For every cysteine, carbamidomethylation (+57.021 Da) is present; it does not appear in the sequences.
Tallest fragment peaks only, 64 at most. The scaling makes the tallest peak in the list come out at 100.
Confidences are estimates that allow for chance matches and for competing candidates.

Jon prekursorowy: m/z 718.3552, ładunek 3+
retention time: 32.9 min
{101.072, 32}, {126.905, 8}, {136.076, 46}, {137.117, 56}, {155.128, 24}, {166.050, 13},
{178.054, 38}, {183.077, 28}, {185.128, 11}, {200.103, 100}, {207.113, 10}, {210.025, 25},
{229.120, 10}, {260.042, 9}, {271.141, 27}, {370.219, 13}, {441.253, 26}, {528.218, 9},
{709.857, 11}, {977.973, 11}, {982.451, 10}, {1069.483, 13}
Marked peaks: 101.07 -> Imm-Q, 136.08 -> Imm-Y, 137.12 -> y1-H2O, 155.13 -> y1, 183.08 -> b2-NH3, 200.10 -> b2, 229.12 -> int(DI), 271.14 -> b3, 370.22 -> y3, 441.25 -> y4
Candidate: AQAYQTGK[+8.0142]DISTNYYASQK[+8.0142]
Confidence: 90%
Formula: C81[13C]12H141N21[15N]4O33
Error: +1.4 ppm
Cleavages seen: 5 of 18
Protein: Endoplasmin (HSP90B1, P14625)
Precursor neutral mass: 2152.044 Da
Residues whose order the peaks leave open: A1-Q2, Y4-Y15, S17-Q18

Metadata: The study looks for host proteins near annexin A3 (ANXA3) in hepatitis C virus-infected hepatoma cells, using BioID2 proximity labeling with SILAC quantification. ANXA3-BioID2 or BioID2-only cells, HCV-infected or uninfected, were biotin-labeled. Sample details: organism: Homo sapiens; hepatitis C virus; strain: Huh7.5; material: cell lysate streptavidin pull-down; extract: biotinylated proteins, streptavidin enrichment, in-gel trypsin digest. Digest: trypsin. Instrument = Q Exactive; fragmentation = HCD.